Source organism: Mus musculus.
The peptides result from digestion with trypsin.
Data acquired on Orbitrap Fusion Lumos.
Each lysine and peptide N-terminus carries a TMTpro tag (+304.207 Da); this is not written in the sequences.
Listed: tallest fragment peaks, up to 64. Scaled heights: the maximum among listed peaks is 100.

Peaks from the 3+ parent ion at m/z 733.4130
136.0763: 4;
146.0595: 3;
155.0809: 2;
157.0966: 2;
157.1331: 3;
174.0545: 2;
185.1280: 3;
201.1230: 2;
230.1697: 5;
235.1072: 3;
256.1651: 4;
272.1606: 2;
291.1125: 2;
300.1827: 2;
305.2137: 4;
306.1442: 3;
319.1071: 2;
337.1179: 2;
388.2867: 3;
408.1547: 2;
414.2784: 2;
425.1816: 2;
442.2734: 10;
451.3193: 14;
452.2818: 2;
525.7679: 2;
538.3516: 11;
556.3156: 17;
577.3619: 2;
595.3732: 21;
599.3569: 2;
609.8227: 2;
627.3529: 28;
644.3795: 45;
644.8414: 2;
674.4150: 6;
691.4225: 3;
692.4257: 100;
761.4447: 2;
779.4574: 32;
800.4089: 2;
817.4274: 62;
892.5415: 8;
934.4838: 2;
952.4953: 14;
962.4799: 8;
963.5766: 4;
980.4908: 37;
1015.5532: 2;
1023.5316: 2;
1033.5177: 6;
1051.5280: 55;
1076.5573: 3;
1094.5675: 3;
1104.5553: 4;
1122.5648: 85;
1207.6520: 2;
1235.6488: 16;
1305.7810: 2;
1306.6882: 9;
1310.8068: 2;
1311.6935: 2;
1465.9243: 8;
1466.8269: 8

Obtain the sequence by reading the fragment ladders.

The precursor is at m/z 733.4130, its charge is 3+, and its neutral mass is 2197.217 Da.

y ions: C-terminus first, starting mass water plus a proton (19.018):
y1 451.3193: +432.3015 = K(+304.21)
y2 538.3516: +87.0323 = S
y3 595.3732: +57.0216 = G
y4 692.4257: +97.0525 = P
y5 779.4574: +87.0317 = S
y6 892.5415: +113.0841 = L/I
y7 963.5766: +71.0351 = A
What remains between the final y ion and the whole peptide (MH+)? 1234.65 = an unread stretch

We read the b series from the N-terminus, starting from a proton (1.007):
b1 442.2734: +441.2661 = H with the terminal +304.21
b2 556.3156: +114.0422 = N
b3 627.3529: +71.0373 = A
b4 817.4274: +190.0745 = W(+3.99)
b5 980.4908: +163.0634 = Y
b6 1051.5280: +71.0372 = A
b7 1122.5648: +71.0368 = A
b8 1235.6488: +113.0840 = L/I
b9 1306.6882: +71.0394 = A

The peptide in the match is HNAW(kyn)YAALALSPGSK, at 2197.214 Da by calculation. The ladders do not distinguish L from I.

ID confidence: 90%
Ion assignments:
136.0763 → immonium Y
155.0809 → int(PG)
157.1331 → int(AL-CO)
185.1280 → int(AL)
201.1230 → int(LS)
235.1072 → int(YA)
256.1651 → int(AAL)
272.1606 → int(ALS)
305.2137 → tag ion
306.1442 → int(YAA)
414.2784 → a1
425.1816 → int(AW(kyn)Y)
442.2734 → b1
451.3193 → y1
538.3516 → y2
556.3156 → b2
577.3619 → y3-H2O
595.3732 → y3
599.3569 → a3
627.3529 → b3
644.8414 → b9-H2O++
674.4150 → y4-H2O
692.4257 → y4
761.4447 → y5-H2O
779.4574 → y5
817.4274 → b4
892.5415 → y6
952.4953 → a5
962.4799 → b5-H2O
963.5766 → y7
980.4908 → b5
1023.5316 → a6
1033.5177 → b6-H2O
1051.5280 → b6
1094.5675 → a7
1104.5553 → b7-H2O
1122.5648 → b7
1207.6520 → a8
1235.6488 → b8
1306.6882 → b9